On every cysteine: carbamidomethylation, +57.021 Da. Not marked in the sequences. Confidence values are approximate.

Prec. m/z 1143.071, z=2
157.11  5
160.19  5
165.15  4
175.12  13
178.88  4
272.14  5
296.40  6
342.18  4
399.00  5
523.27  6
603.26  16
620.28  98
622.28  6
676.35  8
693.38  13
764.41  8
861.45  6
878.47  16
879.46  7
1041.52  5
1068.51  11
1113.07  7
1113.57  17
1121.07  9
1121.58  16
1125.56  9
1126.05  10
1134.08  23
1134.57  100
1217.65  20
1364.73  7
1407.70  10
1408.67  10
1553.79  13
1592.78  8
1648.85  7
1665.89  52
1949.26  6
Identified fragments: 175.12: y1 +R | 693.38: y6 | 764.41: y7 +A | 878.47: y8 +N | 1217.65: y11 +PLE | 1364.73: y12 +F | 1665.89: y15 +IST | 620.28: b5 | 1068.51: b9 | 1407.70: b12 +PLE | 1592.78: b14 +NA | 157.11: y1-H2O | 272.14: y2-NH3 | 676.35: y6-NH3 | 861.45: y8-NH3 | 1648.85: y15-NH3 | 603.26: b5-NH3 | 1134.08: parent-H2O²⁺ | 1134.57: parent-NH3²⁺
What it could be:
1. RYNADISTFPLENAPIGHNR (90%)
Mods: none; Calculated mass: 2284.1349 Da; Intensity explained: 74%; Bonds covered: 7 of 19; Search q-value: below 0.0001; Source protein: 5,6-dihydroxyindole-2-carboxylic acid oxidase (TYRP1, P17643); Location: 417-436; Species: Homo sapiens; Precursor neutral mass: 2284.127 Da

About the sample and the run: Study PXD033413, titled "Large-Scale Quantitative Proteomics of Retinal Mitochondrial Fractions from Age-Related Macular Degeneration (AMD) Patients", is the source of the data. The sample originates from Homo sapiens. Sample conditions: material: retinal pigment epithelium, organelle-enriched fraction; clinical group: early AMD (Minnesota Grading System stage 2). Cleavage enzyme: trypsin. Measured on Orbitrap Fusion Lumos.